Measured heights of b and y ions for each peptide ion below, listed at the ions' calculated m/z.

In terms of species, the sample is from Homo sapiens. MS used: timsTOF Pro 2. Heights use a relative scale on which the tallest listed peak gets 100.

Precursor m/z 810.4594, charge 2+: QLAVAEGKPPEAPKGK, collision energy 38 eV
313.187;100 <b3+>
1008.584;83 <y10+>
1137.626;59 <y11+>
1208.663;52 <y12+>
823.467;49 <y8+>
500.319;48 <y5+>
1378.769;21 <y14+>
1191.637;9 <b12+>

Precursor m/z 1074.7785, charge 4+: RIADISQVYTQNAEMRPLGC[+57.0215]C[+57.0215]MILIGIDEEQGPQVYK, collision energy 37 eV
474.743;100 <y8++>
681.830;94 <y12++>
409.245;92 <y3+>
691.377;91 <y6+>
883.500;82 <b8+>
310.176;80 <y2+>
638.338;73 <b11++>
730.878;71 <b13++>
596.778;67 <y10++>
795.400;63 <b14++>
938.970;63 <b16++>
1192.548;63 <y10+>
653.320;61 <y11++>
860.920;60 <b15++>
1552.779;57 <b27++>
1467.726;55 <b25++>
1232.580;55 <b21++>
1589.792;55 <b14+>
1354.642;53 <b23++>
851.457;51 <y15++>
738.372;50 <y13++>
1044.039;49 <b18++>
1298.100;47 <b22++>
1411.184;47 <b24++>
1588.822;43 <y14+>
819.436;41 <y7+>
1496.237;41 <b26++>
634.356;33 <y5+>
1362.654;30 <y12+>
1475.738;30 <y13+>
948.479;25 <y8+>
1305.632;25 <y11+>
1046.563;24 <b9+>
784.431;23 <b7+>
1077.521;18 <y9+>

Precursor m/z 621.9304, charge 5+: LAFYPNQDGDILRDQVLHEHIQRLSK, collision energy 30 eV
680.396;100 <y11++>
949.441;85 <b8+>
834.414;79 <b7+>
630.862;71 <y10++>
881.532;66 <y7+>
574.320;61 <y9++>
801.939;57 <y13++>
332.197;55 <b3+>
592.313;55 <b5+>
495.260;44 <b4+>
744.473;44 <y6+>
706.356;41 <b6+>
1010.574;40 <y8+>
631.389;32 <y5+>
1006.463;31 <b9+>

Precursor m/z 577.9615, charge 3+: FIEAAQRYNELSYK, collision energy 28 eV
736.362;100 <y12++>
671.841;29 <y11++>
600.804;24 <y9++>
461.239;24 <b4+>
510.292;20 <y4+>
536.775;17 <y8++>
611.796;16 <b10++>
390.202;16 <b3+>
397.208;16 <y3+>
636.323;15 <y10++>
792.904;14 <y13++>
668.338;13 <b11++>
793.386;13 <b13++>
261.160;13 <b2+>
1271.638;8 <y10+>

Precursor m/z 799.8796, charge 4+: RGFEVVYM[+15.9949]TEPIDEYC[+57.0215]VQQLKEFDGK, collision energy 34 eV
550.266;100 <b9++>
1049.494;96 <y17++>
984.972;88 <y16++>
688.378;83 <b6+>
851.441;79 <b7+>
936.446;74 <y15++>
1255.067;61 <y20++>
614.787;60 <b10++>
777.369;57 <b13++>
344.692;55 <b6++>
676.337;54 <y11++>
426.224;54 <b7++>
1092.568;53 <y9+>
596.322;51 <y10++>
879.904;50 <y14++>
499.742;48 <b8++>
822.390;43 <y13++>
836.451;39 <y7+>
998.476;37 <b8+>
1173.535;33 <y19++>
1100.017;32 <y18++>
595.272;27 <y5+>
1351.667;25 <y11+>
1191.637;25 <y10+>
1228.567;24 <b10+>
589.309;21 <b5+>
490.241;18 <b4+>
466.230;18 <y4+>
1099.524;15 <b9+>

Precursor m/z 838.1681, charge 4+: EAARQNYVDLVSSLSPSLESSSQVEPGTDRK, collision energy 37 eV
602.302;100 <y11++>
817.413;87 <b15++>
417.199;82 <b7++>
902.440;82 <y17++>
630.323;77 <b11++>
1030.518;72 <b19++>
1046.014;67 <y20++>
958.982;63 <y18++>
1002.498;59 <y19++>
1419.671;59 <y13+>
524.246;58 <b9++>
766.881;57 <y14++>
858.924;56 <y16++>
272.124;55 <b3+>
673.839;54 <b12++>
670.327;53 <b6+>
1209.603;53 <y23++>
1259.638;52 <b11+>
580.788;52 <b10++>
466.733;51 <b8++>
901.474;51 <y8+>
451.241;50 <y8++>
1152.090;48 <y22++>
558.786;47 <y10++>
1160.569;46 <b10+>
1095.548;43 <y21++>
932.458;39 <b8+>
833.390;36 <b7+>
1029.532;36 <y9+>
1116.564;36 <y10+>
673.363;35 <y6+>
1290.628;31 <y12+>
802.405;29 <y7+>
1047.485;14 <b9+>
1203.596;11 <y11+>

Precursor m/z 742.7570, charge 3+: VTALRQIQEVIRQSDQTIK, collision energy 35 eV
704.425;100 <b12++>
869.484;89 <b15++>
843.463;87 <y14++>
1013.574;81 <y17++>
1040.579;70 <b18++>
260.197;66 <y2+>
933.513;60 <b16++>
984.037;58 <b17++>
455.777;55 <b8++>
691.362;54 <y6+>
819.421;54 <y7+>
779.433;54 <y13++>
975.522;50 <y8+>
489.303;41 <y4+>
541.346;39 <b5+>
1039.589;37 <b9+>
594.341;29 <y10++>
1088.606;23 <y9+>

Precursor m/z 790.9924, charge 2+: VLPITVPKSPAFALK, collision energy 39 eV
958.572;100 <y9+>
1250.751;94 <b12+>
310.213;87 <b3+>
331.234;86 <y3+>
1271.772;85 <y12+>
1158.688;67 <y11+>
623.413;64 <b6+>
524.344;61 <b5+>
1103.682;52 <b11+>
935.592;47 <b9+>
1434.872;44 <b14+>
646.392;43 <y6+>
733.424;42 <y7+>
848.560;36 <b8+>
861.519;30 <y8+>
423.297;29 <b4+>
1057.641;26 <y10+>
1368.825;25 <y13+>

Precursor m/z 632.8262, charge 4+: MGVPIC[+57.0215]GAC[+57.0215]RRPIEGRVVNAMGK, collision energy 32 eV
551.751;100 <b10++>
466.261;79 <y9++>
385.190;72 <b4+>
635.850;67 <y12++>
288.138;49 <b3+>
718.392;47 <y7+>
715.327;42 <b7+>
799.392;31 <b14++>
629.802;14 <b11++>
1062.043;5 <b19++>
1163.082;5 <b21++>

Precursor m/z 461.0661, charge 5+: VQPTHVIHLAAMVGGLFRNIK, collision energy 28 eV
638.863;100 <y12++>
339.208;88 <y5++>
567.826;85 <y10++>
847.515;62 <y7+>
1003.605;53 <y9+>
1205.682;48 <y11+>
904.536;36 <y8+>

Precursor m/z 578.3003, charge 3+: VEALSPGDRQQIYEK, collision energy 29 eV
752.891;100 <y13++>
660.831;69 <y11++>
717.373;55 <y12++>
817.413;53 <y14++>
229.118;39 <b2+>
617.315;39 <y10++>
300.155;31 <b3+>
439.219;28 <y3+>
964.521;24 <y7+>
808.420;21 <y6+>
1233.622;14 <y10+>
500.271;12 <b5+>
680.361;12 <y5+>
482.764;11 <y7++>
654.346;10 <b7+>
1320.654;10 <y11+>
1136.569;10 <y9+>

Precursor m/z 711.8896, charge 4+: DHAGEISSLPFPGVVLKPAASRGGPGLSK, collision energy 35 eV
846.002;100 <y18++>
510.194;46 <b5+>
549.307;42 <y12++>
399.175;41 <b8++>
455.717;41 <b9++>
381.152;41 <b4+>
1097.606;40 <y12+>
1111.636;40 <y23++>
504.243;38 <b10++>
710.310;38 <b7+>
919.536;33 <y19++>
613.354;32 <y13++>
719.430;32 <y15++>
968.062;31 <y20++>
1225.701;30 <y13+>
704.349;29 <b14++>
1000.553;29 <y11+>
797.475;28 <y17++>
910.427;25 <b9+>
1338.785;24 <y14+>
324.130;23 <b3+>
1308.622;20 <b13+>
623.278;20 <b6+>
1407.690;19 <b14+>
797.342;18 <b8+>
253.093;15 <b2+>
1154.548;14 <b11+>

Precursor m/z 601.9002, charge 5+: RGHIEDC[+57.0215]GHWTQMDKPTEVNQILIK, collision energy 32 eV
1317.103;100 <b22++>
879.477;96 <y15++>
1196.531;96 <b20++>
827.535;88 <y7+>
699.404;86 <y12++>
531.730;80 <b9++>
577.843;79 <y10++>
925.394;74 <b8+>
708.342;67 <b6+>
373.281;65 <y3+>
862.357;65 <b14++>
956.578;64 <y8+>
1057.625;64 <y9+>
351.189;63 <b3+>
828.953;60 <y14++>
926.404;56 <b15++>
614.424;54 <y5+>
1062.453;40 <b9+>
728.466;37 <y6+>
593.315;35 <b5+>
1282.773;34 <y11+>
1154.678;18 <y10+>
868.373;7 <b7+>